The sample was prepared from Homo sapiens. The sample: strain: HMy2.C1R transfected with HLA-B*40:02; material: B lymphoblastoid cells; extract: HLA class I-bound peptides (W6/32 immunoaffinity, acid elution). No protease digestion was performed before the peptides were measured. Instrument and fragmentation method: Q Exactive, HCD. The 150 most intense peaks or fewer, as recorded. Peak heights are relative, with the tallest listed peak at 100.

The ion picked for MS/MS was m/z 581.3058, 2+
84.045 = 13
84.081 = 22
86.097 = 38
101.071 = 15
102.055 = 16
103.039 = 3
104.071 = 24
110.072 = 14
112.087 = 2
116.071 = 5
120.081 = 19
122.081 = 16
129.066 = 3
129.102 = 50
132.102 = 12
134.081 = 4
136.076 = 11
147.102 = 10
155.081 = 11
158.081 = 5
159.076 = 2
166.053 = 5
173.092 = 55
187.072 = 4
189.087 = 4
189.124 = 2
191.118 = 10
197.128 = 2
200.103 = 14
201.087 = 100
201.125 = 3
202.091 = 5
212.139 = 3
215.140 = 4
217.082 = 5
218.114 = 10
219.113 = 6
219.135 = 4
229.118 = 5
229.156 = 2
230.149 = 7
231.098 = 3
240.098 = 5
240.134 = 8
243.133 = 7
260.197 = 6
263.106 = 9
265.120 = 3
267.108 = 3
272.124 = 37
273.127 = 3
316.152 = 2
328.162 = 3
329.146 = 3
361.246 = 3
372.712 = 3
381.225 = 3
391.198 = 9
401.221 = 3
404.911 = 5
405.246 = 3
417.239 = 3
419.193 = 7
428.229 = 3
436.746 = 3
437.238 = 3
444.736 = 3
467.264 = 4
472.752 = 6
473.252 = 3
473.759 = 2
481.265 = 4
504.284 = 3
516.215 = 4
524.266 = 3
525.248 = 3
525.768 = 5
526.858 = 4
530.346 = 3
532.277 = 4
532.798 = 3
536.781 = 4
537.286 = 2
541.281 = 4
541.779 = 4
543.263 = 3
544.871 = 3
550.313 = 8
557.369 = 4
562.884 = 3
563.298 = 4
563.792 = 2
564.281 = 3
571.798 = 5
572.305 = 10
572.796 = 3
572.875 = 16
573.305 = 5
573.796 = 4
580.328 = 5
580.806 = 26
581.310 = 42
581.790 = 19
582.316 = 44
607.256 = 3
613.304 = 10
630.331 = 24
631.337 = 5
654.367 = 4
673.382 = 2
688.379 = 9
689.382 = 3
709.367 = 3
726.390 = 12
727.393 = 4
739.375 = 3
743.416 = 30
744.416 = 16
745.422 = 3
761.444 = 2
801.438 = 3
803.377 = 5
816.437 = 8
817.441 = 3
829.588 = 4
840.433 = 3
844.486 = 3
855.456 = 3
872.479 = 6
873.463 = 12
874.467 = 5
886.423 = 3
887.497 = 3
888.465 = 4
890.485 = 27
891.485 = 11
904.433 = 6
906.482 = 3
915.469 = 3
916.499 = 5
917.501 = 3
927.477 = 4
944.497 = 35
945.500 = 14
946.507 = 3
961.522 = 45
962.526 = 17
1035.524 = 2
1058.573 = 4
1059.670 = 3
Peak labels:
218.114  y2 +QA
630.331  y5 +RQQ
743.416  y6 +L
890.485  y7 +F
961.522  y8 +A
481.265  y8^2
201.087  b2 +AE
272.124  b3 +A
419.193  b4 +F
532.277  b5 +L
688.379  b6 +R
816.437  b7 +Q
944.497  b8 +Q
472.752  b8^2
536.781  b9^2 +Q
200.103  y2-H2O
328.162  y3-H2O
329.146  y3-NH3
613.304  y5-NH3
726.390  y6-NH3
873.463  y7-NH3
927.477  b8-NH3
173.092  a2
391.198  a4
504.284  a5
916.499  a8
572.305  prec-H2O^2
191.118  int. AF-CO
219.113  int. AF
541.281  int. RQQQ
84.045  imm(E-H2O)
86.097  imm(L/I)
101.071  imm(Q)
102.055  imm(E)
112.087  imm(R-NH3)
120.081  imm(F)
202.091  b2 13C
273.127  b3 13C
473.252  b8^2 13C
537.286  b9^2 13C
631.337  y5 13C
689.382  b6 13C
727.393  y6-NH3 13C
744.416  y6 13C
745.422  y6 13C2
817.441  b7 13C
874.467  y7-NH3 13C
891.485  y7 13C
917.501  a8 13C
945.500  b8 13C
946.507  b8 13C2
962.526  y8 13C
Candidates:
1. AEAFLRQQQA (99%)
Precursor mass error: +2.8 ppm
Intensity explained: 53%
Observed mass: 1160.597 Da
Order not shown by the fragments: A1-E2